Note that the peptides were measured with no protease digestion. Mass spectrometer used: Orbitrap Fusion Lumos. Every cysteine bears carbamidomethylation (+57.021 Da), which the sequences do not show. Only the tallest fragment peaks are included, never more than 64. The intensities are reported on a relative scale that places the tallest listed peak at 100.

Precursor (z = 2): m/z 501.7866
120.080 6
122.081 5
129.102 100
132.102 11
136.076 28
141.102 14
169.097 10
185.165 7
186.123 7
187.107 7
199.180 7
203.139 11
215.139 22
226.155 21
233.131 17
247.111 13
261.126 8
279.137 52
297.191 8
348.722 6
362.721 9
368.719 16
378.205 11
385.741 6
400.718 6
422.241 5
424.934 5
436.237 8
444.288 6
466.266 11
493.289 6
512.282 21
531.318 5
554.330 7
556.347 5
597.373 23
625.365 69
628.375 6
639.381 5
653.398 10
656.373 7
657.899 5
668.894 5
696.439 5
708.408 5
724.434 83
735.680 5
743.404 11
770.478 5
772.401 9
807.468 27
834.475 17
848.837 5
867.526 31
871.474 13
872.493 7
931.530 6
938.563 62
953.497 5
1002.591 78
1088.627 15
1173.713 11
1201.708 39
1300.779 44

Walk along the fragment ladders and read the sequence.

Given a precursor m/z of 501.7866 and a charge of 2+, the neutral mass equals 1001.559 Da.

y ladder (C-terminus first), start = water + proton (19.018):
y1 132.102: +113.084 = L/I
y2 279.137: +147.035 = M(+15.99)
y3 378.205: +99.068 = V
y? 834.475: +456.270 = a stretch that the mass alone does not identify
y? 931.530: +97.055 = P
Subtract the last y ion from the whole peptide (MH+): 71.04 = A

Take a proton (1.007) as the start and read the b series from the N-terminus:
b2 169.097: +168.090 = possibly A + P
b3 297.191: +128.094 = K
b5 512.282: +215.091 = possibly N + T, or Q + S
b6 625.365: +113.083 = L/I
b7 724.434: +99.069 = V
b8 871.474: +147.040 = M(+15.99)
Step from the final b ion to the whole peptide (MH+ - H2O): 113.08 = L/I

Sequence with mass gaps: APK[215.091 Da]LVM[+15.9949]L. Mass does not tell L from I, so L stands for either.

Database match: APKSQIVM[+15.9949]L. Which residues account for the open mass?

SQ weighs 215.091, for the gap of 215.091.
Whole peptide: calculated 1001.558 Da, measured 1001.559.

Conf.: confident, 99%
Peaks accounted for: b7 at 724.434, b6 at 625.365, y2 at 279.137, y8-CH4SO at 867.526, b8-CH4SO at 807.468, a6 at 597.373, y2-CH4SO at 215.139, b5 at 512.282, y7 at 834.475, a2 at 141.102, b8 at 871.474, y1 at 132.102, y8++ at 466.266, y3 at 378.205, b2 at 169.097, int. PKSQIV at 653.398, b7++ at 362.721, b3 at 297.191, b8++ at 436.237, y2-H2O at 261.126, int. PKSQI at 554.330, y8 at 931.530, y7-CH4SO at 770.478, a7 at 696.439